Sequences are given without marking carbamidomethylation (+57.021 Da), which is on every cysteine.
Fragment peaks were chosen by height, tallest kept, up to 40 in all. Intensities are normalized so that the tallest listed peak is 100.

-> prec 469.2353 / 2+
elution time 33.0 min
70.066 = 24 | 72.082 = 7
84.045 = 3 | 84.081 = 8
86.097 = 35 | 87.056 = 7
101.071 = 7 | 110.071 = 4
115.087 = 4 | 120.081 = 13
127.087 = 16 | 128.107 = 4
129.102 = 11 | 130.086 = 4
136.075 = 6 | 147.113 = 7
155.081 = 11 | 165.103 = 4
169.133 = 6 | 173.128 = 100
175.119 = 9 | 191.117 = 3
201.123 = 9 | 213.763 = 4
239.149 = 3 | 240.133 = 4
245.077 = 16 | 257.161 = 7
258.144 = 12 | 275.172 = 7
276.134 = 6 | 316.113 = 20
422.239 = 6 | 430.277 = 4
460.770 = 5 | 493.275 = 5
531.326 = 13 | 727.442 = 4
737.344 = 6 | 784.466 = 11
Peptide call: SLDEAFQK (very high, 99%)
Mods: none
Molecular formula: C41H64N10O15
Explained intensity: 65%
Bond coverage: 5 of 7
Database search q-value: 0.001
From protein: Apolipoprotein A1/A4/E (HYPDE_30033, N0BAX7)
Residues: 417-424
Measured neutral mass: 936.456 Da
Marked peaks:
- y1 +K, 147.11
- y2 +Q, 275.17
- y3 +F, 422.24
- y4 +A, 493.28
- y6 +DE, 737.34
- b2 +SL, 201.12
- y1-H2O, 129.10
- y1-NH3, 130.09
- y2-H2O, 257.16
- y2-NH3, 258.14
- a2, 173.13
- internal-DE, 245.08
- internal-FQ, 276.13
- internal-DEA, 316.11
- E-H2O immonium, 84.05
- K-NH3 immonium, 84.08
- L/I immonium, 86.10
- Q immonium, 101.07
- F immonium, 120.08

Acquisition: The sample analysed here came from Hyphomicrobium sp. MC8b. Cell pellets lysed in LDS buffer with bead beating; short SDS-PAGE, single gel band in-gel trypsin digestion; nanoLC C18 90-min gradient on Q Exactive HF, Top20 data-dependent HCD, label-free quantification. Conditions of this sample: strain: MC8b; material: cells; medium: mineral minimal medium; time: exponential phase; genome: PRJEB40967. The proteins were cleaved with trypsin. Recorded on Q Exactive HF.